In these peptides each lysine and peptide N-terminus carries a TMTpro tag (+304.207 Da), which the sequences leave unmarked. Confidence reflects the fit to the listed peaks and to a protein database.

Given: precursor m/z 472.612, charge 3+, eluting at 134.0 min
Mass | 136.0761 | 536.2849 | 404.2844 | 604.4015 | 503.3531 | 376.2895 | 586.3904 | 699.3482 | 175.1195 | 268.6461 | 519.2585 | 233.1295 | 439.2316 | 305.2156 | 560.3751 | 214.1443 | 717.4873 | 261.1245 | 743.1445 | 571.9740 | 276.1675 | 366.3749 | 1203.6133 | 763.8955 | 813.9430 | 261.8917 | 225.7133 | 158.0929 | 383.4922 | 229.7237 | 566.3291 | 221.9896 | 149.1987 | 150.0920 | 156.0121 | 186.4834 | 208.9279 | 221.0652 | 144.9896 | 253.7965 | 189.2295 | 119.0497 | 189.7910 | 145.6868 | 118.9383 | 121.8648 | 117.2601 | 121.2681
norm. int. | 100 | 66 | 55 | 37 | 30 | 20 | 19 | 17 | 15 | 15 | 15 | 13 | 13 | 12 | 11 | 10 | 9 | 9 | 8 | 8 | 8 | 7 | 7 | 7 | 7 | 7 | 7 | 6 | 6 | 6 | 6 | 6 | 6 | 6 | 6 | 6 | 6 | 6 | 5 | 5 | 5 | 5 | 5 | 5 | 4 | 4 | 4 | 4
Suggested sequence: VVTLYPYTR
ID confidence: 99%
Modifications: only the fixed ones | Chemical formula: C61[13C]7H107N13[15N]2O17 | Monoisotopic mass: 1414.8145 Da | Intensity explained: 71% | Bonds covered: 8 of 8 | Precursor neutral mass: 1414.814 Da | Stretches of unproven order: none
Ion assignments:
- y(1), 175.1195
- y(2), 276.1675
- y(3), 439.2316
- y(4), 536.2849
- y(4) 2+, 268.6461
- y(5), 699.3482
- b(1), 404.2844
- b(2), 503.3531
- b(3), 604.4015
- b(4), 717.4873
- y(1)-NH3, 158.0929
- y(4)-NH3, 519.2585
- b(3)-H2O, 586.3904
- a(1), 376.2895
- internal YP-CO, 233.1295
- internal YP, 261.1245
- Imm-Y, 136.0761
- tag ion, 305.2156

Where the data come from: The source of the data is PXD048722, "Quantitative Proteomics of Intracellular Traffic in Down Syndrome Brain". Derived from Mus musculus. The sample: strain: Ts65Dn x B6C3F1 offspring; material: cerebral cortex synaptic fraction; extract: Triton-insoluble synaptic fraction. The protein sample was treated with trypsin for digestion. Instrument of acquisition: Orbitrap Fusion.